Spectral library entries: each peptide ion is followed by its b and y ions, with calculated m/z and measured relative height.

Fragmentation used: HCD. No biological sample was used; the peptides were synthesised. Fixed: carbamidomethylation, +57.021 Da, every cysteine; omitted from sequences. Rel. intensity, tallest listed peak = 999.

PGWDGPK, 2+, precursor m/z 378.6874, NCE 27
147.1128 42 <y1>
155.0815 129 <b2>
244.1656 84 <y2>
301.1870 441 <y3>
341.1608 43 <b3>
416.2140 83 <y4>
456.1878 166 <b4>
513.2092 53 <b5>
602.2933 177 <y5>
610.2620 7 <b6>
659.3148 999 <y6>

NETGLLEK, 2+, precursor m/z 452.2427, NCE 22
147.1128 70 <y1>
244.0928 433 <b2>
276.1554 141 <y2>
330.7000 28 <y6++>
345.1405 62 <b3>
389.2395 151 <y3>
395.2213 17 <y7++>
402.1619 6 <b4>
502.3235 38 <y4>
515.2460 22 <b5>
559.3450 337 <y5>
628.3301 7 <b6>
660.3926 999 <y6>
757.3727 14 <b7>
789.4352 72 <y7>

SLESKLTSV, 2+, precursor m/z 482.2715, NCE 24
118.0863 75 <y1>
201.1234 679 <b2>
205.1183 157 <y2>
306.1660 25 <y3>
330.1660 93 <b3>
380.2160 7 <b7++>
382.2134 26 <y7++>
417.1980 18 <b4>
419.2500 13 <y4>
423.7320 18 <b8++>
438.7555 71 <y8++>
545.2930 14 <b5>
547.3450 51 <y5>
634.3770 313 <y6>
658.3770 28 <b6>
759.4247 93 <b7>
763.4196 999 <y7>
846.4567 58 <b8>
876.5037 8 <y8>

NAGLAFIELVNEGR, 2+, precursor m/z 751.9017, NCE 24
175.1190 24 <y1>
186.0873 480 <b2>
232.1404 110 <y2>
243.1088 828 <b3>
356.1928 554 <b4>
361.1830 73 <y3>
427.2299 396 <b5>
465.2562 12 <y8++>
475.2259 386 <y4>
538.7904 24 <y9++>
574.2944 556 <y5>
574.2984 556 <b6>
630.8510 15 <y11++>
687.3784 446 <y6>
687.3824 446 <b7>
694.8802 23 <y13++>
816.4210 870 <y7>
816.4250 870 <b8>
929.5051 801 <y8>
929.5091 801 <b9>
1028.5775 42 <b10>
1076.5735 954 <y9>
1142.6205 10 <b11>
1147.6106 999 <y10>
1260.6947 106 <y11>
1271.6631 11 <b12>
1317.7162 188 <y12>
1328.6844 4 <b13>
1388.7533 2 <y13>

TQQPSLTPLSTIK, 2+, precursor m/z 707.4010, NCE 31
147.1128 52 <y1>
230.1135 875 <b2>
260.1969 32 <y2>
358.1721 218 <b3>
361.2445 35 <y3>
380.2342 6 <y7++>
448.2766 83 <y4>
528.8186 50 <y10++>
561.3607 12 <y5>
655.3409 7 <b6>
658.4134 561 <y6>
756.3887 8 <b7>
759.4611 201 <y7>
872.5452 56 <y8>
959.5771 114 <y9>
1056.6299 999 <y10>
1184.6885 56 <y11>

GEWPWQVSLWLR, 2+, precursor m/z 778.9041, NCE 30
175.1190 84 <y1>
187.0713 37 <b2>
288.2030 72 <y2>
373.1506 68 <b3>
470.2034 89 <b4>
474.2823 125 <y3>
544.3060 45 <y8++>
587.3664 75 <y4>
592.8324 712 <y9++>
656.2827 6 <b5>
674.3984 451 <y5>
685.8720 351 <y10++>
773.4669 468 <y6>
784.3413 19 <b6>
901.5254 629 <y7>
1083.5258 4 <b9>
1087.6047 353 <y8>
1184.6575 999 <y9>
1370.7368 35 <y10>